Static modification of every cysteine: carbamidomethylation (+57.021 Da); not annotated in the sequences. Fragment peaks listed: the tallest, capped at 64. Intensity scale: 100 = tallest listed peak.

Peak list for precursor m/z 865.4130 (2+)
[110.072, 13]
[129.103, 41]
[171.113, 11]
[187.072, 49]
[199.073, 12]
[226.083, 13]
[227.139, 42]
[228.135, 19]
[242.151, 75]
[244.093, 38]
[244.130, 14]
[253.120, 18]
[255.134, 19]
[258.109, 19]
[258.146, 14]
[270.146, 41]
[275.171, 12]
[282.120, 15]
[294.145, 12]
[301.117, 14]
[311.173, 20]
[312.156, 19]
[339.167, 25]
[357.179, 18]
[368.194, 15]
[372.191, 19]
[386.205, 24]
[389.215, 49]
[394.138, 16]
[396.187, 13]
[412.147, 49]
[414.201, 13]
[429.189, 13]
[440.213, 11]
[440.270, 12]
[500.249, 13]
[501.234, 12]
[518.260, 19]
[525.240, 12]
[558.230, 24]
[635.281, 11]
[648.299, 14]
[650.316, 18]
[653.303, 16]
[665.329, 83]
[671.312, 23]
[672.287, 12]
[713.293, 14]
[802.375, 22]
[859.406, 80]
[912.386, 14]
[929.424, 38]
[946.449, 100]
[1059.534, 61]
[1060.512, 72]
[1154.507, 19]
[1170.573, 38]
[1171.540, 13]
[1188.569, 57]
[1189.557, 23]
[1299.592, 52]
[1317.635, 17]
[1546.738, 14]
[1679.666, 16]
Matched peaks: y2 = 275.171; y3 = 389.215; y4 = 518.260; y5 = 665.329; y6 = 802.375; y7 = 859.406; y8 = 946.449; y9 = 1059.534; y10 = 1188.569; b2 = 187.072; b3 = 244.093; b4 = 301.117; b5 = 414.201; b7 = 671.312; y1-H2O = 129.103; y2-NH3 = 258.146; y3-NH3 = 372.191; y4-H2O = 500.249; y4-NH3 = 501.234; y5-NH3 = 648.299; y8-NH3 = 929.424; y10-H2O = 1170.573; y10-NH3 = 1171.540; y11-NH3 = 1299.592; b3-H2O = 226.083; b5-H2O = 396.187; b6-NH3 = 525.240; a5 = 386.205; internal-GL = 171.113; internal-GGL = 228.135; internal-LQ = 242.151; internal-QE = 258.109; internal-SGH = 282.120; internal-EGGL = 357.179; internal-SGHF = 429.189; H immonium = 110.072
Call: GEGGLQELSGHFENQK (prob. 0.99)
Modifications: none
Molecular formula: C73H112N22O27
Precursor mass error: +2.7 ppm
Explained intensity: 65%
Cleavages seen: 13 of 15
Protein: Drebrin (DBN1, Q16643)

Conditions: The sample originates from Homo sapiens. Tandem mass spectra were obtained by HCD.